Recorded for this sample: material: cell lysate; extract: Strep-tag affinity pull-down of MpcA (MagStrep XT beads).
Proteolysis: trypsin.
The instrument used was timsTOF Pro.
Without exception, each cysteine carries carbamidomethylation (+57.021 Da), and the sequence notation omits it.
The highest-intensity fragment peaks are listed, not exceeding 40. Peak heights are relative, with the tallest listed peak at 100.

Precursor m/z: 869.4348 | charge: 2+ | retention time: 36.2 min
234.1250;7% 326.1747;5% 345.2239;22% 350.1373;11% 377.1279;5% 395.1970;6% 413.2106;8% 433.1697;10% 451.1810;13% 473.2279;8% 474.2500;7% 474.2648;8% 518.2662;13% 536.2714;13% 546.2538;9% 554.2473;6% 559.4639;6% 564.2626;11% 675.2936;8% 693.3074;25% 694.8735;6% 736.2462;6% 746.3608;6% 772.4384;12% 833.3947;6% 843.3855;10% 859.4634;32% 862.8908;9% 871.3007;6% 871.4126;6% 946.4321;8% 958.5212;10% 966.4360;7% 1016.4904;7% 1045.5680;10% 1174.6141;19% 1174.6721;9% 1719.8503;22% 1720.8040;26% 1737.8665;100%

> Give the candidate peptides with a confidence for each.
YGETIESVSGQIEAVR (high, 99%)

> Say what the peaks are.
345.2239,y3
350.1373,b3
433.1697,b4-H2O
451.1810,b4
474.2648,y4
536.2714,a5
546.2538,b5-H2O
564.2626,b5
675.2936,b6-H2O
693.3074,b6
694.8735,y13++
772.4384,y7
859.4634,y8
958.5212,y9
966.4360,b9
1045.5680,y10
1174.6141,y11
1737.8665,prec

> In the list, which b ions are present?
b3, b4, b5, b6 and b9.